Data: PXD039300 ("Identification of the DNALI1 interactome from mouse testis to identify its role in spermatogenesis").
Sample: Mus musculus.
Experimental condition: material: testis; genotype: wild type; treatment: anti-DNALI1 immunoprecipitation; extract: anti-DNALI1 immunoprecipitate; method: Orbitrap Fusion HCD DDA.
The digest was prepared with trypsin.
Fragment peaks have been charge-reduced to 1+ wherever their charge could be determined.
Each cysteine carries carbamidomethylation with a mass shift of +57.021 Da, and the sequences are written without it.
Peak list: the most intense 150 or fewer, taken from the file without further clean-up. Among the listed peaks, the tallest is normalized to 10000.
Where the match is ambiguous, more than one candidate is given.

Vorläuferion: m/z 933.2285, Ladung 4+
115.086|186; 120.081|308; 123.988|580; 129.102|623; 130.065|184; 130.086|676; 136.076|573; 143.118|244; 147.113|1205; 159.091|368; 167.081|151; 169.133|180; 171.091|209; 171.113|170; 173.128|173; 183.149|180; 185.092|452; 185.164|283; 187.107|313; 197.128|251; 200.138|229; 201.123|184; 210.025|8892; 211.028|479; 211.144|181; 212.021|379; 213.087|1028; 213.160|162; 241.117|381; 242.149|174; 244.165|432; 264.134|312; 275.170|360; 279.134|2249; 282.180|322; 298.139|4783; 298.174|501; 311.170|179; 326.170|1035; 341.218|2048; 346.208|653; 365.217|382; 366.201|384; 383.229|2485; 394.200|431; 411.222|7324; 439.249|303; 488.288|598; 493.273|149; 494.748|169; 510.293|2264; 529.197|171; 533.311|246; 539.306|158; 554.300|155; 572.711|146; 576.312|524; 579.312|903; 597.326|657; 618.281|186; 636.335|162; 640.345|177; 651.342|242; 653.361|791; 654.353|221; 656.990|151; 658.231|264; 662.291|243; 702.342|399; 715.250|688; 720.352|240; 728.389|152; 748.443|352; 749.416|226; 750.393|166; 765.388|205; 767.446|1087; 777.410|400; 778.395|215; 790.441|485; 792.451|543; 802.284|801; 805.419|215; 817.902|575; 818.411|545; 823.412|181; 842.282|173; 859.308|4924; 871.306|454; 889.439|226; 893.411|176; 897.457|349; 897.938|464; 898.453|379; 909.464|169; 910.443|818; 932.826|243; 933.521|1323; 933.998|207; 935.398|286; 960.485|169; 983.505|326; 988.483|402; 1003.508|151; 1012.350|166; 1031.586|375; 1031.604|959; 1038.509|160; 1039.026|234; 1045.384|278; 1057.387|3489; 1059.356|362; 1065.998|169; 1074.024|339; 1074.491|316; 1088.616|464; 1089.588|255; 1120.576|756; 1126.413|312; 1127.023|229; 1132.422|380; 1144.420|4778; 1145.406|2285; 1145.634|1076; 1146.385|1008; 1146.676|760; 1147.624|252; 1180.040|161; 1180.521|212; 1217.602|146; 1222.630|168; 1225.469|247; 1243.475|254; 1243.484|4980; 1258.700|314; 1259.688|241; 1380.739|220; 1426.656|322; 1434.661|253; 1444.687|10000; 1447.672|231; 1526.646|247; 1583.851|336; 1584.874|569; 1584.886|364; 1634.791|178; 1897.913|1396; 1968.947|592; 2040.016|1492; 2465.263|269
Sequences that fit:
1. VPITQNPCPPLKECP[Oxidation]PCAAPDLLGGPSVFIFPPK [15%]
2. VPITQNPCPPLKECPP[Oxidation]CAAPDLLGGPSVFIFPPK [15%]
3. something else [70%]
Peak identities (best match): 341.218 y3 | 147.113 y1 | 1145.634 y11 | 910.443 b8 | 653.361 b6 | 130.086 y1-NH3 | 129.102 y1-H2O | 488.288 y4 | 817.902 b14(2+) | 818.411 b14(2+) M+1 | 792.451 y15(2+) | 1088.616 y10 | 244.165 y2 | 1031.586 y9 | 748.443 y6 | 1074.024 b19(2+) | 983.505 y19-NH3(2+) | 1258.700 y12 | 120.081 imm(F) | 197.128 b2 | 169.133 a2 | 1634.791 b14 | 893.411 b8-NH3 | 171.113 y3(2+) | 636.335 b6-NH3 | 1180.040 b21(2+)